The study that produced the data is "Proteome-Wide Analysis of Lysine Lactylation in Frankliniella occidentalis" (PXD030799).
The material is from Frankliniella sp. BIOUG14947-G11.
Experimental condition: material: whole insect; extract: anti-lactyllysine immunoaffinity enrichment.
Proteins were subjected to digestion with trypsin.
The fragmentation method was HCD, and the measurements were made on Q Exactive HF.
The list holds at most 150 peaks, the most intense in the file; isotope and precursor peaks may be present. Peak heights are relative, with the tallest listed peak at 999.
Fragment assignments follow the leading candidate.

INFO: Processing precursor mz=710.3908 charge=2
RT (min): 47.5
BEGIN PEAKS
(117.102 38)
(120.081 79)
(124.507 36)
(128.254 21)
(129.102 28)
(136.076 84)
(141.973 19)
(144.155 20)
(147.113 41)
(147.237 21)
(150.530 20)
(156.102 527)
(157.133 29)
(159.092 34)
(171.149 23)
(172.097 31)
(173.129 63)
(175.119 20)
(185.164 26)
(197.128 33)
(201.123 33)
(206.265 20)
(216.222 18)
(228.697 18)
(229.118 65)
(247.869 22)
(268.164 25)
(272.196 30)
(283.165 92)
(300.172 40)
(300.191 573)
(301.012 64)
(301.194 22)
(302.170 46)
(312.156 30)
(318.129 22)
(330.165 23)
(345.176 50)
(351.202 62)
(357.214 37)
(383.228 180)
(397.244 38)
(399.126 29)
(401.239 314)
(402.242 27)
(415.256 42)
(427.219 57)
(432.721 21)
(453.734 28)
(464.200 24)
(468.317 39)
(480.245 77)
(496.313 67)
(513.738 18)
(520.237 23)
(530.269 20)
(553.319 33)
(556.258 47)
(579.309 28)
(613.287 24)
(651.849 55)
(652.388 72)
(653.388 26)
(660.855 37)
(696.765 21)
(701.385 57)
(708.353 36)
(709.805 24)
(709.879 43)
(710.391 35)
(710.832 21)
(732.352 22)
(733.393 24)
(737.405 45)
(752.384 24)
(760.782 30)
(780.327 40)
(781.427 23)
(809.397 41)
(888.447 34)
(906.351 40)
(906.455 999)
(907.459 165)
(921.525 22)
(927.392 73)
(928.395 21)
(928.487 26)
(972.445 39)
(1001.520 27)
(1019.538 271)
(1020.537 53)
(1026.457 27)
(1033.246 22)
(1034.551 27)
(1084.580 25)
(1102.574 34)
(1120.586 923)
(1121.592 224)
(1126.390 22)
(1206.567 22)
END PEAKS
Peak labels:
147.113,y1
351.202,y3
480.245,y4
579.309,y5
708.353,y6
809.397,y7
906.455,y8
453.734,y8(2+)
1019.538,y9
1120.586,y10
660.855,y11(2+)
300.191,b2
401.239,b3
129.102,y1-H2O
888.447,y8-H2O
1001.520,y9-H2O
1102.574,y10-H2O
651.849,y11-H2O(2+)
283.165,b2-NH3
383.228,b3-H2O
496.313,b4-H2O
272.196,a2
701.385,parent-H2O(2+)
710.391,parent(2+)
201.123,int(EV-CO)
229.118,int(EV)
302.170,int(K(lac)T)
312.156,int(TEV-H2O)
330.165,int(TEV)
397.244,int(K(lac)TL-H2O)
415.256,int(K(lac)TL)
427.219,int(PTEV)
556.258,int(PTEVE)
120.081,imm(F)
301.194,b2 13C
402.242,b3 13C
907.459,y8 13C
1020.537,y9 13C
1121.592,y10 13C
Plausible peptides: {"VK(lac)TLPTEVEGFK": 0.90}
Mods: lactylation on K2 | Formula: C65H106N14O21 | Theoretical neutral mass: 1418.7657 Da | Error: +1.0 ppm | Backbone bonds with an ion: 10 of 11 | Protein: Complement component 1 Q subcomponent-binding protein, mitochondrial (LOC113217506, A0A6J1TNL5) | Protein positions: 96-107 | Observed mass: 1418.767 Da | Stretches of unproven order: G10-F11